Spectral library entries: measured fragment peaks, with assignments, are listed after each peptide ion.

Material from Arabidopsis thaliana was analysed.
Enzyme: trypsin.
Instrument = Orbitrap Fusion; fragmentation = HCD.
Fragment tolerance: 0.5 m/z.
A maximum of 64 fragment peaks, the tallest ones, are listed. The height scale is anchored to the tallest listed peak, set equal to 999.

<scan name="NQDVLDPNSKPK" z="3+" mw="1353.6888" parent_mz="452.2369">
<m_z>129.04 130.02 132.05 147.02 167.08 180.95 182.92 184.06 185.03 187.04 198.04 200.90 208.95 212.07 213.08 215.04 216.05 226.07 226.95 229.09 243.07 244.09 265.02 282.01 295.01 299.09 306.86 313.26 323.00 324.08 326.46 327.15 328.09 330.12 335.70 340.99 354.33 358.07 359.02 372.36 392.25 393.20 395.28 409.48 410.12 412.14 414.13 422.15 422.96 427.05 428.04 429.08 440.01 457.17 459.16 542.05 556.17 573.20 574.23 584.09 653.44 670.32 671.27 785.38</m_z>
<height>464 63 330 108 65 92 66 82 134 456 64 63 155 214 95 205 154 437 89 90 314 582 100 192 66 250 80 111 100 266 209 294 100 72 999 125 73 460 94 150 105 147 66 96 106 90 92 107 104 205 69 108 95 151 282 85 151 312 148 94 62 618 213 108</height>
<ion>"y1-H2O" "" "" "y1" "" "" "" "" "" "y3++" "" "" "" "" "" "a2" "" "y2-H2O or b2-NH3" "" "" "b2" "y2" "" "" "" "" "" "" "" "" "" "" "" "a3" "y6++" "" "y3-H2O" "b3" "b3 M+1" "" "" "y7++" "" "" "" "" "" "" "" "" "" "" "" "b4" "y4" "" "b10++ or y5-NH3" "y5" "y5 M+1" "" "" "y6" "y6 M+1" "y7"</ion>
</scan>
Confidence: 99%

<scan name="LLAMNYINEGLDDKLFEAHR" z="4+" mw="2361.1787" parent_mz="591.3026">
<m_z>175.03 199.10 227.12 244.00 246.16 249.08 250.09 301.04 317.12 323.04 351.00 383.10 391.12 412.41 423.21 427.07 434.96 436.06 450.68 459.13 462.09 464.87 476.79 478.72 480.12 489.63 494.80 498.99 508.46 511.01 512.40 528.91 532.08 534.30 543.32 545.21 547.08 548.31 552.11 553.63 554.96 556.01 565.92 573.04 575.14 608.51 609.57 642.19 650.72 659.21 660.15 665.51 689.27 706.45 763.71 764.89 772.41 773.33 828.91 900.38 1015.46 1130.46 1131.51 1300.70</m_z>
<height>582 568 275 243 181 215 226 189 208 214 238 329 167 178 190 186 183 160 215 266 152 195 360 401 230 235 258 243 293 221 466 176 153 240 244 153 247 239 207 304 215 157 255 786 150 272 163 158 522 600 210 405 165 250 204 158 999 226 204 268 172 171 187 221</height>
<ion>"y1" "a2" "b2" "" "" "" "" "" "" "" "" "y3" "" "" "" "" "" "" "y7++" "" "" "" "" "" "" "" "" "" "y8++" "" "y4" "" "" "" "b5" "" "" "" "" "" "" "" "y9++" "" "" "" "" "" "y11++" "y5" "y5 M+1" "b12-H2O++" "b6-NH3 or y17+++" "b6 or y12-H2O++" "" "" "y6" "y6 M+1" "y14++" "y7" "y8" "y9" "" "y11"</ion>
</scan>
Confidence: 99%